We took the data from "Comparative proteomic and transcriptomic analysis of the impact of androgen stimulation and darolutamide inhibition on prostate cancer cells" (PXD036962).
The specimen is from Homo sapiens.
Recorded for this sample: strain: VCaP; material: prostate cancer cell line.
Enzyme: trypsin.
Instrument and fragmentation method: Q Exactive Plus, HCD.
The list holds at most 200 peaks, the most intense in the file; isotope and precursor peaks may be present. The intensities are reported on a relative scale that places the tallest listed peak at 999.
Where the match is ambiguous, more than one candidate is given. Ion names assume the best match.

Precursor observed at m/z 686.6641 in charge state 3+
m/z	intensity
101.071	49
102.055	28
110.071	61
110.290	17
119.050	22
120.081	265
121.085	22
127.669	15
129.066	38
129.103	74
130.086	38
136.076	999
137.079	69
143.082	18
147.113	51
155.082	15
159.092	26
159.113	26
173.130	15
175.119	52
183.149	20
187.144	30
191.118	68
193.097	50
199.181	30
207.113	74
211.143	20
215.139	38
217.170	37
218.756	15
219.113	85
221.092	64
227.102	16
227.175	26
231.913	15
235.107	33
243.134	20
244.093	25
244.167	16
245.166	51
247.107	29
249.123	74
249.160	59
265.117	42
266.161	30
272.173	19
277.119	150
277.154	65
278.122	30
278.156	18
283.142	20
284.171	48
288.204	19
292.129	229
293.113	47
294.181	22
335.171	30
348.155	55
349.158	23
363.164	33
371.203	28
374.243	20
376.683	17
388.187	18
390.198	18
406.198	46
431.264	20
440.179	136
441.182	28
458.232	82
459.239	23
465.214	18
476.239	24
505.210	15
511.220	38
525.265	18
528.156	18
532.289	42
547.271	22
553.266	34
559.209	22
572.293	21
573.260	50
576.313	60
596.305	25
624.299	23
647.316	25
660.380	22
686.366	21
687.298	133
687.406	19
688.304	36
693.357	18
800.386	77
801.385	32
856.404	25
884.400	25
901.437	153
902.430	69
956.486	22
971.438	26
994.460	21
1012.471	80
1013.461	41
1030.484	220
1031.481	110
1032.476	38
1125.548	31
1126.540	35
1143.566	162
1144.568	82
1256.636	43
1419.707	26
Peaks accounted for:
| m/z | ion |
|---|---|
| 147.113 | y1 +K |
| 284.171 | y2 +H |
| 371.203 | y3 +S |
| 458.232 | y4 +S |
| 573.260 | y5 +D |
| 800.386 | y7 +LN |
| 901.437 | y8 +T |
| 1030.484 | y9 +E |
| 1143.566 | y10 +I |
| 572.293 | y10 2+ |
| 1256.636 | y11 +L |
| 1419.707 | y12 +Y |
| 129.066 | b2 +AG |
| 292.129 | b3 +Y |
| 363.164 | b4 +A |
| 129.103 | y1-H2O |
| 130.086 | y1-NH3 |
| 266.161 | y2-H2O |
| 884.400 | y8-NH3 |
| 1012.471 | y9-H2O |
| 1013.461 | y9-NH3 |
| 1125.548 | y10-H2O |
| 1126.540 | y10-NH3 |
| 101.071 | a2 |
| 335.171 | a4 |
| 187.144 | int. TL-CO |
| 191.118 | int. AF-CO |
| 193.097 | int. GY-CO |
| 199.181 | int. LI-CO |
| 207.113 | int. YA-CO |
| 215.139 | int. TL |
| 219.113 | int. AF |
| 221.092 | int. GY |
| 227.175 | int. LI |
| 235.107 | int. YA |
| 243.134 | int. IE |
| 249.123 | int. FE-CO |
| 249.160 | int. YL-CO |
| 265.117 | int. EY-CO |
| 277.119 | int. FE |
| 277.154 | int. YL |
| 293.113 | int. EY |
| 348.155 | int. AFE |
| 388.187 | int. EYL-H2O |
| 406.198 | int. EYL |
| 440.179 | int. FEY |
| 511.220 | int. YAFE |
| 553.266 | int. FEYL |
| 102.055 | immonium E |
| 110.071 | immonium H |
| 120.081 | immonium F |
| 136.076 | immonium Y |
| 121.085 | immonium F isotope |
| 137.079 | immonium Y isotope |
| 278.122 | int. FE isotope |
| 278.156 | int. YL isotope |
| 349.158 | int. AFE isotope |
| 441.182 | int. FEY isotope |
| 459.239 | y4 isotope |
| 801.385 | y7 isotope |
| 1031.481 | y9 isotope |
| 1032.476 | y9 2nd isotope |
| 1144.568 | y10 isotope |
Possible sequences:
* AGYAFEYLIETLNDSSHK - firm
Formula: C93H136N22O31
Theoretical neutral mass: 2056.9742 Da
Explained intensity: 78%
Bonds covered: 14 of 17
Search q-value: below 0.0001
Source protein: Iron-responsive element-binding protein 2 (IREB2, P48200)
Protein positions: 6-23
Organism: Homo sapiens
Neutral mass: 2056.970 Da
Order not fixed by the main ion series: A1-G2, F5-E6, L12-N13